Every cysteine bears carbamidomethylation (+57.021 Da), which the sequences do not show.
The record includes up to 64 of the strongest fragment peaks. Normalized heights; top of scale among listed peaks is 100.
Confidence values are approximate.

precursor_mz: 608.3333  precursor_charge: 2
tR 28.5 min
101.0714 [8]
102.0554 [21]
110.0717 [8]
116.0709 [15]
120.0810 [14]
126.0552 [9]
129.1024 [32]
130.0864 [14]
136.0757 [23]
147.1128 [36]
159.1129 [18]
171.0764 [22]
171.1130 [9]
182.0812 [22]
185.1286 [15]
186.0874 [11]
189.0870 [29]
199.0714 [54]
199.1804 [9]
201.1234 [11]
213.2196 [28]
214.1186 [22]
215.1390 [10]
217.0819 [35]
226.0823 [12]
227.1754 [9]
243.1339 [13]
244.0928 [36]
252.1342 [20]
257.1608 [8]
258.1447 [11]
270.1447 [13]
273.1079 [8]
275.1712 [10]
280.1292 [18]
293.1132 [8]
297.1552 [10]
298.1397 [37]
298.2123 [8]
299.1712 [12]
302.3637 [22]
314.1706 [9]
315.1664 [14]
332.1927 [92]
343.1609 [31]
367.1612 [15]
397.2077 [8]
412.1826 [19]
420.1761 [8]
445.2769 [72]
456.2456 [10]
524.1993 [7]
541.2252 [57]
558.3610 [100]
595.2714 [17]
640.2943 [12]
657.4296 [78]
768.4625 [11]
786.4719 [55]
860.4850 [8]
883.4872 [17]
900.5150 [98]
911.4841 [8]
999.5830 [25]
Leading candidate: ESVNEVLLGQK [almost certain]
Elemental formula: C52H90N14O19 | Error: +1.1 ppm | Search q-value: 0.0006 | Measured neutral mass: 1214.652 Da | Stretches of unproven order: E1-S2
Ions assigned: 147.1128 -> y_1 +K; 275.1712 -> y_2 +Q; 332.1927 -> y_3 +G; 445.2769 -> y_4 +L; 558.3610 -> y_5 +L; 657.4296 -> y_6 +V; 786.4719 -> y_7 +E; 900.5150 -> y_8 +N; 999.5830 -> y_9 +V; 217.0819 -> b_2 +ES; 129.1024 -> y_1-H2O; 130.0864 -> y_1-NH3; 257.1608 -> y_2-H2O; 258.1447 -> y_2-NH3; 315.1664 -> y_3-NH3; 768.4625 -> y_7-H2O; 883.4872 -> y_8-NH3; 199.0714 -> b_2-H2O; 298.1397 -> b_3-H2O; 412.1826 -> b_4-H2O; 541.2252 -> b_5-H2O; 640.2943 -> b_6-H2O; 102.0554 -> a_1; 189.0870 -> a_2; 171.1130 -> LG internal; 186.0874 -> GQ internal; 199.1804 -> LL-CO internal; 214.1186 -> VN internal; 226.0823 -> NE-H2O internal; 227.1754 -> LL internal; 244.0928 -> NE internal; 299.1712 -> LGQ internal; 343.1609 -> VNE internal; 456.2456 -> NEVL internal; 101.0714 -> imm. Q

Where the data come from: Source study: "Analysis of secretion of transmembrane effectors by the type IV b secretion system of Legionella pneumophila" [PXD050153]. Sample organism: Legionella pneumophila. Proteins were subjected to digestion with trypsin. Acquired on Q Exactive with HCD.